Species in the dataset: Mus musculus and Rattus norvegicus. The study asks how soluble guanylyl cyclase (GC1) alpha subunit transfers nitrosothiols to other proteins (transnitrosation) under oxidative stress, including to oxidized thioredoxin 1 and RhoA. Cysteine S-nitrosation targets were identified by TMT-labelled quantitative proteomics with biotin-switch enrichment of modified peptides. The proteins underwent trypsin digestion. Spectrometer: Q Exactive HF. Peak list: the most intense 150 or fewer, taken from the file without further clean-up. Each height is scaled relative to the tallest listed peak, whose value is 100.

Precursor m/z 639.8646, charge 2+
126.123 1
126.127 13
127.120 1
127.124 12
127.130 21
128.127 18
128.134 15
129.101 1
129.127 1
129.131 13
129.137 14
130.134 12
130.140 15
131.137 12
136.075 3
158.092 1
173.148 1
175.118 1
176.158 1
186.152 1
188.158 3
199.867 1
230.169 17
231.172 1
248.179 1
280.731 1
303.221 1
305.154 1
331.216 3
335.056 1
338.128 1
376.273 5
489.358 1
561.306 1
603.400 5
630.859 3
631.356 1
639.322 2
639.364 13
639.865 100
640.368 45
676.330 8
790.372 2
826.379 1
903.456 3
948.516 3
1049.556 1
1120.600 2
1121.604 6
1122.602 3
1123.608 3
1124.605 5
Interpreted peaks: 126.12 [tag reporter], 126.13 [tag reporter], 127.12 [tag reporter], 127.12 [tag reporter], 127.13 [tag reporter], 128.13 [tag reporter], 128.13 [tag reporter], 129.13 [tag reporter], 129.13 [tag reporter], 129.14 [tag reporter], 130.13 [tag reporter], 130.14 [tag reporter], 131.14 [tag reporter], 230.17 [tag ion], 231.17 [tag ion isotope], 303.22 [a1], 331.22 [b1], 376.27 [y1], 489.36 [y2], 561.31 [b3], 603.40 [y3], 630.86 [parent-H2O++], 631.36 [parent-H2O++ isotope], 639.87 [parent++], 640.37 [parent++ isotope], 676.33 [b4], 790.37 [b5], 903.46 [b6], 948.52 [y6]
Leading candidate: (tmt)-TTEDNIK(tmt) (99%)
Modified residues: a TMT 6/10/11-plex tag on the N-terminus and a TMT 6/10/11-plex tag on K7
Mass error: -6.7 ppm
Explained intensity: 87%
Bond coverage: 5 of 6
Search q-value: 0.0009